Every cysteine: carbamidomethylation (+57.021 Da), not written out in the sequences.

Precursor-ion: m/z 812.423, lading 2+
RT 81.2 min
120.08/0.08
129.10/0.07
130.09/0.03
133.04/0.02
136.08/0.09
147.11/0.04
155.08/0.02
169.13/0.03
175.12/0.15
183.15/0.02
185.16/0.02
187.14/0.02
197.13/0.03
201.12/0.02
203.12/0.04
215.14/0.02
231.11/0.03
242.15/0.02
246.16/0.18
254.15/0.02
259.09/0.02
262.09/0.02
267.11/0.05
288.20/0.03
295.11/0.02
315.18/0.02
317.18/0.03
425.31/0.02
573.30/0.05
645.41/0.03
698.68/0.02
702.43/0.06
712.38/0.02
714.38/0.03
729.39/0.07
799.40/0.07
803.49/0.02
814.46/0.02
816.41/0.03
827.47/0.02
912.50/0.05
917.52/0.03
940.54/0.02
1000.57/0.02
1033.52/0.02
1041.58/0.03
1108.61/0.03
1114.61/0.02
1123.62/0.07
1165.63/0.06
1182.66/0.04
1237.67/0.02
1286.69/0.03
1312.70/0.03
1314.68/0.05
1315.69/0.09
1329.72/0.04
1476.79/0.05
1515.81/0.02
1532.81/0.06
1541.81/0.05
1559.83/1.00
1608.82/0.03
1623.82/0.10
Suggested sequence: M(ox)FFGPVISRPTEAR
Est. probability: 0.90
Chemical formula: C73H114N20O20S; Matched intensity: 34%; Bond coverage: 7 of 13; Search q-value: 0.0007; From protein: EF-hand domain-containing protein (A0A5K4FCA5); Location: 373-386; Protein's organism: Schistosoma mansoni
Identified fragments:
120.08	immonium F
175.12	y1
231.11	b2-CH4SO
246.16	y2
254.15	internal-GPV
267.11	a2
295.11	b2
573.30	y5
712.38	y6-NH3
729.39	y6
799.40	y7-NH3
912.50	y8-NH3
1033.52	b9-H2O
1108.61	y10-NH3
1165.63	y11-NH3
1182.66	y11
1312.70	y12-NH3
1314.68	b12-CH4SO
1329.72	y12
1476.79	y13
1623.82	prec

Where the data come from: The sample was obtained from Schistosoma mansoni. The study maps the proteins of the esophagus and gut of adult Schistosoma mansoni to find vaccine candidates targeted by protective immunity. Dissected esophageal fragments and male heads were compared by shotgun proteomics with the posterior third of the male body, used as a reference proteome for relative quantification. The sample: material: male posterior third (back end); time: adult, 45 days after mouse infection; sex: male. enzyme=trypsin.